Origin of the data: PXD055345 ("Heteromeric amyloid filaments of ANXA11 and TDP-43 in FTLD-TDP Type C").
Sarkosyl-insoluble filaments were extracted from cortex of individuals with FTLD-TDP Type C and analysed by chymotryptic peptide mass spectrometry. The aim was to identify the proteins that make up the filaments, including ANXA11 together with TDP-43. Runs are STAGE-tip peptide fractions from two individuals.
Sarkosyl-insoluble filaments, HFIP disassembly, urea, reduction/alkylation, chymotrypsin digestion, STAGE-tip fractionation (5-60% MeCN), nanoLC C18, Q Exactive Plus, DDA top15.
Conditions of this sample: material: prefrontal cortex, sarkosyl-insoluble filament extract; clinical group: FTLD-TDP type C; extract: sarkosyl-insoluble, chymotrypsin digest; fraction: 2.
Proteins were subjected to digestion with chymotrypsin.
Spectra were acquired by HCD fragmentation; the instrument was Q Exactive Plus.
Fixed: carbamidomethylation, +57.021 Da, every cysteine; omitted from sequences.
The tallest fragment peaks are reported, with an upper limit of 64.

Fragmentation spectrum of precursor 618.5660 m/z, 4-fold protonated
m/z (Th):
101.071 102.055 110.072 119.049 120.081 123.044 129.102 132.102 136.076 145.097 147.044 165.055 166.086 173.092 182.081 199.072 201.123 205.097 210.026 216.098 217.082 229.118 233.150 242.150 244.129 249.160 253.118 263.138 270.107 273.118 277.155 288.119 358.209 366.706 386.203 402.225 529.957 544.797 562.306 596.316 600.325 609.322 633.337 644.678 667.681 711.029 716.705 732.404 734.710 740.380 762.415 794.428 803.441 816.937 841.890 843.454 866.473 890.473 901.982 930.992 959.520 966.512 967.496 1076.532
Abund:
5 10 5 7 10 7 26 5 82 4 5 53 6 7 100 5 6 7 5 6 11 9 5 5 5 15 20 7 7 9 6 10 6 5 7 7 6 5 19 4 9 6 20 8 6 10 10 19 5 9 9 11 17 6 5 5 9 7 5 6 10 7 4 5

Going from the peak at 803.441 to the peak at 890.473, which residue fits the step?
The residue mass of serine (S) is 87.032, which matches the gap of 87.032.

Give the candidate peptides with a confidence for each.
RYLAEVASGEKKNSVVEASEAAY - almost certain

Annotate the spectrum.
[(102.055, "imm(E)"), (136.076, "imm(Y)"), (182.081, "y_1"), (199.072, "internal-SE-18"), (201.123, "internal-EV-28"), (216.098, "internal-ASG"), (217.082, "internal-SE"), (229.118, "internal-EV"), (249.160, "internal-YL-28"), (253.118, "y_2"), (270.107, "internal-EAS-18"), (277.155, "internal-YL"), (288.119, "internal-EAS"), (366.706, "b_6^2+"), (402.225, "b_7^2+"), (633.337, "b_5"), (644.678, "b_18^3+"), (716.705, "b_20^3+"), (732.404, "b_6"), (740.380, "b_21^3+"), (803.441, "b_7"), (816.937, "b_15^2+"), (866.473, "b_16^2+"), (890.473, "b_8"), (930.992, "b_17^2+"), (966.512, "b_18^2+"), (1076.532, "b_10")]

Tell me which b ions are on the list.
b5, b6, b7, b8, b10, b15, b16, b17, b18, b20 and b21.

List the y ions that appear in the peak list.
y1 and y2.

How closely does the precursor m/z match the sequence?
Theoretical m/z = 618.5658, thus error = +0.4 ppm.